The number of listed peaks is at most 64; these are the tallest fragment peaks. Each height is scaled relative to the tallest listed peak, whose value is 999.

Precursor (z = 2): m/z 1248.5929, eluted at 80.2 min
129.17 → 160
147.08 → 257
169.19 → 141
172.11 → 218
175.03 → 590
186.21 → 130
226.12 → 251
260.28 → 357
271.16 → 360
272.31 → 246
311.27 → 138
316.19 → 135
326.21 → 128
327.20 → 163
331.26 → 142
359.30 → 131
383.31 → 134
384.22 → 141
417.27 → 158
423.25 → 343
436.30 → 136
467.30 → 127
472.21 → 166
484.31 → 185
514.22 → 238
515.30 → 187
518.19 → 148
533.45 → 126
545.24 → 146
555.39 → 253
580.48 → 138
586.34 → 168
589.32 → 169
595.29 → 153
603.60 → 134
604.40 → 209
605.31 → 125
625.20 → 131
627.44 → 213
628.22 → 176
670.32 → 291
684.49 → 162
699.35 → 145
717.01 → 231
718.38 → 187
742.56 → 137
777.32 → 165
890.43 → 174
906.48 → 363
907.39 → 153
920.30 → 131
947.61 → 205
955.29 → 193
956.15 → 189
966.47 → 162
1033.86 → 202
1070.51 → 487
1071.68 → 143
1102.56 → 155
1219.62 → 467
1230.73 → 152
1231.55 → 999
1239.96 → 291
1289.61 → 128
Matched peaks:
ion	m/z
y1	147.08
y2	260.28
y3	423.25
y5	595.29
y9	966.47
b4	484.31
b5	555.39
b6	670.32
b10	1070.51
y1-H2O	129.17
b4-NH3	467.30
a7	699.35
b10 13C	1071.68
Sequences that fit:
1) DRIVADGIDDPTFDASNVGDYLK - very high, 99%
Molecular formula: C108H166N28O40; Calculated monoisotopic mass: 2495.1816 Da; Precursor error: -4.2 ppm; Intensity explained: 23%; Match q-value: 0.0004; Neutral mass: 2495.171 Da

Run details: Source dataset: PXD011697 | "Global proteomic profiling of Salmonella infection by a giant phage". Species sampled: Salmonella phage SPN3US. For digestion, trypsin was used. The measurements were made on Orbitrap Fusion Lumos. The fragment scans are low resolution (about ±0.5 m/z).